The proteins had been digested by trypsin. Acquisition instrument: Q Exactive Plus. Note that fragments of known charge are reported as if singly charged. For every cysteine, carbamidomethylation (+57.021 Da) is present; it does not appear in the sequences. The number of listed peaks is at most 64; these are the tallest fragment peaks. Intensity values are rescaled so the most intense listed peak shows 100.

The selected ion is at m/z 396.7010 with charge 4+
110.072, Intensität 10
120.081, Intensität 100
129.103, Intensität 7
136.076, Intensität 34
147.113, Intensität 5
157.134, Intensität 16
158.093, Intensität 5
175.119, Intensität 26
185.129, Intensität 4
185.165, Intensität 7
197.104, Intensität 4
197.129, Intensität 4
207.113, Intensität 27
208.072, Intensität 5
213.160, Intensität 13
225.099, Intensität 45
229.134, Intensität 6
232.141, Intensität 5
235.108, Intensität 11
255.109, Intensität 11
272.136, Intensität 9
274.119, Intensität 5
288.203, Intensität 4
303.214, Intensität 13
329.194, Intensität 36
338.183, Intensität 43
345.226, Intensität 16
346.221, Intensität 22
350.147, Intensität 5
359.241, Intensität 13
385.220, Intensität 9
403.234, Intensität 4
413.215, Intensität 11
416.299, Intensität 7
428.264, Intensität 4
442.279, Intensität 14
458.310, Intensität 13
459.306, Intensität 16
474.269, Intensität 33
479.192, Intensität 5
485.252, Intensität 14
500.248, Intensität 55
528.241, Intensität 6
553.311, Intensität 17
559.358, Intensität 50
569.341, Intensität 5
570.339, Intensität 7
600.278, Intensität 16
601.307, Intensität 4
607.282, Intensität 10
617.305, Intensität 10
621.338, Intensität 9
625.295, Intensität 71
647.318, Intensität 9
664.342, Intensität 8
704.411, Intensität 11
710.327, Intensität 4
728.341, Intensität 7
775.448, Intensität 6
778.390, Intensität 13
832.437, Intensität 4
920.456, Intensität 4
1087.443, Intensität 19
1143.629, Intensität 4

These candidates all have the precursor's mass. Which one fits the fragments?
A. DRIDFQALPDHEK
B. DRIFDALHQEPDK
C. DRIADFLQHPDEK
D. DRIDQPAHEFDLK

A, that is, DRIDFQALPDHEK. Totals of matched b and y ions: 9 for A, 5 for B, 5 for C and 5 for D.

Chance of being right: 0.99
Assignments: 110.07 [immonium H], 120.08 [immonium F], 129.10 [y1-H2O], 147.11 [y1], 207.11 [y3 2+], 255.11 [b2-NH3], 272.14 [b2], 350.15 [internal PDH], 385.22 [b3], 413.22 [y3], 479.19 [internal PDHE], 500.25 [b4], 528.24 [y4], 607.28 [y5-H2O], 625.30 [y5], 647.32 [b5], 710.33 [b12-H2O 2+], 920.46 [y8-NH3]